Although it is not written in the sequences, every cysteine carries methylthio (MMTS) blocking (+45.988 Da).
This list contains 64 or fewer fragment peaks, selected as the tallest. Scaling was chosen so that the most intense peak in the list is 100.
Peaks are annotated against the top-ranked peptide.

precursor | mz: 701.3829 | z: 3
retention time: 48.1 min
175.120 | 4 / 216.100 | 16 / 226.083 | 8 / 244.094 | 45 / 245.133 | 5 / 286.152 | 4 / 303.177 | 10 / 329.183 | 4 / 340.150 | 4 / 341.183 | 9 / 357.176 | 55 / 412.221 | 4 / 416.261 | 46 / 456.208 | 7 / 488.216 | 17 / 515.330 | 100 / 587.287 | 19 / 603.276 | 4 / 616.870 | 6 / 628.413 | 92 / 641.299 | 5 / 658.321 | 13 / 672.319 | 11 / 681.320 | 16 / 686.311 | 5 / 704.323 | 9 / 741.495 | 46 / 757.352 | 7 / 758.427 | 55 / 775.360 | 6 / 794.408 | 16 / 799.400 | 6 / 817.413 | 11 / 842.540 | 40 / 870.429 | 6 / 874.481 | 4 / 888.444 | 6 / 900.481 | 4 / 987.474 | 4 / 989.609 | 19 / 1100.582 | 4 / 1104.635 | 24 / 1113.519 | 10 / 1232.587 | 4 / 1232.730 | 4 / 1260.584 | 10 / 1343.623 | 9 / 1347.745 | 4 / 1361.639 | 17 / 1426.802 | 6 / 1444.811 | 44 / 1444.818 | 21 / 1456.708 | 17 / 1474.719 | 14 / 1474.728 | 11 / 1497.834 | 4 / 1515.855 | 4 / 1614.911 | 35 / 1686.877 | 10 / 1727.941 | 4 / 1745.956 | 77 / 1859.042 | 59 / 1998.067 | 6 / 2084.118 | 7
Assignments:
- y1, 175.12
- y2, 303.18
- y3, 416.26
- y4, 515.33
- y5, 628.41
- y6, 741.50
- y7, 842.54
- y8, 989.61
- y9, 1104.64
- y10, 1232.73
- y10(2+), 616.87
- y11, 1347.75
- y12, 1444.82
- y13, 1515.86
- y13(2+), 758.43
- y14, 1614.91
- y15, 1745.96
- y16, 1859.04
- b2, 244.09
- b3, 357.18
- b4, 488.22
- b5, 587.29
- b6, 658.32
- b10, 1113.52
- b11, 1260.58
- b12, 1361.64
- b12(2+), 681.32
- b13, 1474.73
- b14(2+), 794.41
- b15, 1686.88
- b16(2+), 900.48
- y2-NH3, 286.15
- y12-H2O, 1426.80
- y13-H2O, 1497.83
- y15-H2O, 1727.94
- b2-H2O, 226.08
- b3-NH3, 340.15
- b6-NH3, 641.30
- b12-H2O, 1343.62
- b12-H2O(2+), 672.32
- b13-H2O, 1456.71
- a2, 216.10
- a3, 329.18
- a11, 1232.59
- internal-IM, 245.13
- internal-PDK, 341.18
- internal-APDK, 412.22
- internal-PDKD, 456.21
- internal-PDKDF, 603.28
- internal-PDKDFT, 704.32
Ranking:
1. NEIMVAPDKDFTLIVIQR, probability 0.99
Modifications: none
Elemental formula: C94H156N24O28S
Monoisotopic mass: 2101.1242 Da
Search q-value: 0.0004
Neutral mass: 2101.127 Da

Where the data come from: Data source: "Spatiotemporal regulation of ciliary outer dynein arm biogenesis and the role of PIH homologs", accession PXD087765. The sample material stems from Trypanosoma brucei. The sample: genotype: PIH1D1 RNAi knockdown. The peptides come from proteins digested with trypsin. MS instrument: TripleTOF 5600.